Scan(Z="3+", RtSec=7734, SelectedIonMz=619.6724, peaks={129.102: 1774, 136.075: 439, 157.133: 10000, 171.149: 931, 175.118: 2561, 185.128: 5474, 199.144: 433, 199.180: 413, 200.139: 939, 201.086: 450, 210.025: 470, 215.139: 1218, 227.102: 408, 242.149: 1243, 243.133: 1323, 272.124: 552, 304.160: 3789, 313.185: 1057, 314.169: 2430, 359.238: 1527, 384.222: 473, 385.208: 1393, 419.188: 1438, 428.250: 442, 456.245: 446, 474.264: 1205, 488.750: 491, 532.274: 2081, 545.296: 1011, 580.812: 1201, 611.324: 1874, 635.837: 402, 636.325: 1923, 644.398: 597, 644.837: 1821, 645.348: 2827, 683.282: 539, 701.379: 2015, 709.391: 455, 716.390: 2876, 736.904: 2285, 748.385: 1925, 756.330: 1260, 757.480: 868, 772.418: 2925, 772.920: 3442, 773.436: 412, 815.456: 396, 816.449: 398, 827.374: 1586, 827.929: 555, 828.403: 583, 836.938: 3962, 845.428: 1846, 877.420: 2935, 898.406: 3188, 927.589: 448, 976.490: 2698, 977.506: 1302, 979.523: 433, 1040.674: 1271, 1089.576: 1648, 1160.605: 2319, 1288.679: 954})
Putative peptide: ALEAALQALVEHHDALR
Assignment confidence: almost certain, 99%
Mods: none; Calculated mass: 1855.9904 Da; Cleavages seen: 14 of 16; Protein: Probable non-ribosomal peptide synthetase (PA2402, Q9I179); Protein positions: 3661-3677; Stretches of unproven order: A1-L2, A15-L16
Interpreted peaks:
  175.118 y(1)
  359.238 y(3)
  474.264 y(4)
  611.324 y(5)
  748.385 y(6)
  877.420 y(7)
  976.490 y(8)
  488.750 y(8)++
  1089.576 y(9)
  545.296 y(9)++
  1160.605 y(10)
  580.812 y(10)++
  1288.679 y(11)
  644.837 y(11)++
  701.379 y(12)++
  736.904 y(13)++
  772.418 y(14)++
  836.938 y(15)++
  185.128 b(2)
  314.169 b(3)
  385.208 b(4)
  456.245 b(5)
  635.837 y(11)-H2O++
  636.325 y(11)-NH3++
  827.929 y(15)-H2O++
  157.133 a(2)
  428.250 a(5)
  201.086 int(EA)
  215.139 int(LE-CO)
  242.149 int(LQ)
  243.133 int(LE)
  272.124 int(EAA)
  313.185 int(ALQ)
  384.222 int(AALQ)
  772.920 y(14)++ isotope

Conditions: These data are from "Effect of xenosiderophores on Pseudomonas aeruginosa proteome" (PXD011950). Biological source: Pseudomonas aeruginosa PAO1. Protein digestion was performed with trypsin. The data come from Q Exactive.